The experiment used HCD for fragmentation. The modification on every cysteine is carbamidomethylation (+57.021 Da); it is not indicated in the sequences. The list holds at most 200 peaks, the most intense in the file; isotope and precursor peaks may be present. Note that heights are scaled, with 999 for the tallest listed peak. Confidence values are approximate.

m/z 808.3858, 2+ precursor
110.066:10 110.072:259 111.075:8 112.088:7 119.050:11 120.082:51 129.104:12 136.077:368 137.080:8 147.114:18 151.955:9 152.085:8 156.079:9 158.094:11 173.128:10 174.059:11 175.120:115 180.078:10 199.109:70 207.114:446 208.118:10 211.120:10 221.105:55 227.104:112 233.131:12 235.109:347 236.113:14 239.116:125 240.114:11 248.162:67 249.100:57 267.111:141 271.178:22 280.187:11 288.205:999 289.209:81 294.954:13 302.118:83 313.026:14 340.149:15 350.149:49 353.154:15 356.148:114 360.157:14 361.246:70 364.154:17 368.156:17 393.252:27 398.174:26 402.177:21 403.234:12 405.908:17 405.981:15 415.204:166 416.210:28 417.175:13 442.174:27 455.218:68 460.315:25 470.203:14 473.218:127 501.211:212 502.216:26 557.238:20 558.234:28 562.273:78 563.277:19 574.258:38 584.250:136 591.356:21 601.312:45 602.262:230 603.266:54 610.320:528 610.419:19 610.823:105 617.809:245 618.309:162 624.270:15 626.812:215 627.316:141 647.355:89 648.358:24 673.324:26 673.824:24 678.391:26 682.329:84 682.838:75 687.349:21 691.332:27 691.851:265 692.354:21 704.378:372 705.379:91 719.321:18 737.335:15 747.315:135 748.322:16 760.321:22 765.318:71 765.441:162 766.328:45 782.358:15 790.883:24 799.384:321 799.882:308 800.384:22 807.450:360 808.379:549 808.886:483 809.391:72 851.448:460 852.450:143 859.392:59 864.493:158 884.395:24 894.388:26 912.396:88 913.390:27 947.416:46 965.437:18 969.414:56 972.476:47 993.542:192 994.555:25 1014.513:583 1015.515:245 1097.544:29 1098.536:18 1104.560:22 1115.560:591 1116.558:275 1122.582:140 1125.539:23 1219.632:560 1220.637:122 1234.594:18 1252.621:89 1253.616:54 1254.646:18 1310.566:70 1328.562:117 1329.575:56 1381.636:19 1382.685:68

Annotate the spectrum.
| m/z | ion |
|---|---|
| 175.120 | y1+ |
| 288.205 | y2+ |
| 403.234 | y3+ |
| 647.355 | y5+ |
| 704.378 | y6+ |
| 851.448 | y7+ |
| 1014.513 | y8+ |
| 1115.560 | y9+ |
| 1252.621 | y10+ |
| 626.812 | y10++ |
| 691.332 | y11++ |
| 235.109 | b2+ |
| 364.154 | b3+ |
| 501.211 | b4+ |
| 602.262 | b5+ |
| 765.318 | b6+ |
| 912.396 | b7+ |
| 969.414 | b8+ |
| 1328.562 | b11+ |
| 158.094 | y1-NH3+ |
| 271.178 | y2-NH3+ |
| 687.349 | y6-NH3+ |
| 1097.544 | y9-H2O+ |
| 1234.594 | y10-H2O+ |
| 617.809 | y10-H2O++ |
| 682.329 | y11-H2O++ |
| 584.250 | b5-H2O+ |
| 747.315 | b6-H2O+ |
| 894.388 | b7-H2O+ |
| 1310.566 | b11-H2O+ |
| 207.114 | a2+ |
| 473.218 | a4+ |
| 737.335 | a6+ |
| 884.395 | a7+ |
| 799.384 | p-H2O++ |
| 211.120 | internal-HT-CO |
| 221.105 | internal-HT-H2O |
| 239.116 | internal-HT |
| 249.100 | internal-EH-H2O |
| 267.111 | internal-EH |
| 350.149 | internal-EHT-H2O |
| 360.157 | internal-PFD |
| 368.156 | internal-EHT |
| 402.177 | internal-HTY |
| 110.072 | Imm-H |
| 112.088 | Imm-R-NH3 |
| 120.082 | Imm-F |
| 136.077 | Imm-Y |
| 111.075 | Imm-H isotope |
| 137.080 | Imm-Y isotope |
| 208.118 | a2+ isotope |
| 236.113 | b2+ isotope |
| 289.209 | y2+ isotope |
| 502.216 | b4+ isotope |
| 603.266 | b5+ isotope |
| 618.309 | y10-H2O++ isotope |
| 627.316 | y10++ isotope |
| 648.358 | y5+ isotope |
| 705.379 | y6+ isotope |
| 748.322 | b6-H2O+ isotope |
| 766.328 | b6+ isotope |
| 799.882 | p-H2O++ isotope |
| 800.384 | p-H2O++ 2nd isotope |
| 852.450 | y7+ isotope |
| 1015.515 | y8+ isotope |
| 1116.558 | y9+ isotope |
| 1253.616 | y10+ isotope |
| 1329.575 | b11+ isotope |

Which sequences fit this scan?
SFEHTYFGPFDLR [0.99]

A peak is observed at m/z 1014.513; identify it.
The ion observed at m/z 1014.513 is y8+. It represents the last 8 residues (YFGPFDLR), charge 1+.